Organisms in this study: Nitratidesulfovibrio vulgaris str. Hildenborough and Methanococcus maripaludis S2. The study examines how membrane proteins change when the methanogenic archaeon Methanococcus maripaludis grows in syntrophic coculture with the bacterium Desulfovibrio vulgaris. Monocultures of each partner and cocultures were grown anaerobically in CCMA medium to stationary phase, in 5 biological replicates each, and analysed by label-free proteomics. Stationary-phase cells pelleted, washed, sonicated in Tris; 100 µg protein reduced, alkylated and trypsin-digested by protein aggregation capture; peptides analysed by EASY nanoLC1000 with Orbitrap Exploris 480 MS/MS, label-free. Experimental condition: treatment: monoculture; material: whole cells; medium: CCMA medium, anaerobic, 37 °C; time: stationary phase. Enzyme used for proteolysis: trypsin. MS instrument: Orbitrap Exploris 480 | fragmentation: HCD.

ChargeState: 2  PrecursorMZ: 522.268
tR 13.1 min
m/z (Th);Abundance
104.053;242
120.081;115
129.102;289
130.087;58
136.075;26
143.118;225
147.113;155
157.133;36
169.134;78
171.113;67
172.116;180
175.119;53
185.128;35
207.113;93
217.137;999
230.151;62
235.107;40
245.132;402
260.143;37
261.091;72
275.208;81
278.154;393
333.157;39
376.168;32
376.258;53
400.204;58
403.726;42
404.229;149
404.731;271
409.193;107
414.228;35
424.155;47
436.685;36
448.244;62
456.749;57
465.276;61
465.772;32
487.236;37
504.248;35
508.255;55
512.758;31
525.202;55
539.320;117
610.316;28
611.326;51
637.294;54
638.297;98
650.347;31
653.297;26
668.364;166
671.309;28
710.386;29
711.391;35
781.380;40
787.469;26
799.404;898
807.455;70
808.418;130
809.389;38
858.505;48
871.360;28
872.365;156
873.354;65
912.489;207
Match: MIMEYTKK (confidence 0.99)
PTMs: none | Formula: C46H78N10O13S2 | Calculated monoisotopic mass: 1042.5191 Da | Explained intensity: 55% | Cleavages seen: 7 of 7 | Measured neutral mass: 1042.521 Da
Ion assignments:
104.05 imm(M)
129.10 y(1)-H2O
130.09 y(1)-NH3
136.08 imm(Y)
147.11 y(1)
217.14 a(2)
230.15 int(TK)
245.13 b(2)
261.09 int(ME)
275.21 y(2)
376.26 y(3)
400.20 y(6) 2+
424.16 int(MEY)
456.75 y(7) 2+
525.20 int(MEYT)
539.32 y(4)
650.35 y(5)-H2O
668.36 y(5)
799.40 y(6)
912.49 y(7)